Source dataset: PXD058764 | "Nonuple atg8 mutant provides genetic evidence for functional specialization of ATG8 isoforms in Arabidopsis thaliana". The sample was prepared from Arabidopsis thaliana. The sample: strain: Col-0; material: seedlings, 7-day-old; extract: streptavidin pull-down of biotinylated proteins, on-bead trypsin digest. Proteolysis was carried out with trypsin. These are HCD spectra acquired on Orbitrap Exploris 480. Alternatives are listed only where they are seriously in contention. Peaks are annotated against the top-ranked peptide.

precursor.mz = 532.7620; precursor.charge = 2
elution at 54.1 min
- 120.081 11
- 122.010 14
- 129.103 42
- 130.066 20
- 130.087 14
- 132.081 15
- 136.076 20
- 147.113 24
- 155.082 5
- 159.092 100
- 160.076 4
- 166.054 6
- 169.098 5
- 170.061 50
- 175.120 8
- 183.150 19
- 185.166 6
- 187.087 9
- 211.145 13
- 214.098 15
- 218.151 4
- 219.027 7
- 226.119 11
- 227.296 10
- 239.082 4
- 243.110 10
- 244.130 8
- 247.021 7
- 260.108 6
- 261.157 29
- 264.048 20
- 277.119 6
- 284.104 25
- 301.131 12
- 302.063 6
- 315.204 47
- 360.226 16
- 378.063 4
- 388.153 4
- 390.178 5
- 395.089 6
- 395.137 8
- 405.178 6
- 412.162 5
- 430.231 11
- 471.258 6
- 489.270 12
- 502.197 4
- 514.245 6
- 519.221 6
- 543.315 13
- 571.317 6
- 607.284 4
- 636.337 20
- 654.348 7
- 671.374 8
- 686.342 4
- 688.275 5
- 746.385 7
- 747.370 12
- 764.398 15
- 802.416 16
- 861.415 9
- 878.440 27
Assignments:
120.081: imm(F)
129.103: y1-H2O
130.087: y1-NH3
147.113: y1
159.092: imm(W)
243.110: NQ internal
244.130: y2-NH3
261.157: y2
277.119: FE internal
284.104: b2-NH3
301.131: b2
360.226: y3
390.178: NQF internal
405.178: QFE internal
412.162: b3-NH3
471.258: y4-H2O
489.270: y4
519.221: NQFE internal
636.337: y5
688.275: b5-NH3
746.385: y6-H2O
747.370: y6-NH3
764.398: y6
861.415: y7-NH3
878.440: y7
Best hit: WNQFEVNK
How sure: high, 99%
Lower-ranked matches: none
Molecular formula: C49H69N13O14
Precursor error: +0.7 ppm
Bond coverage: 7 of 7
Order not shown by the fragments: none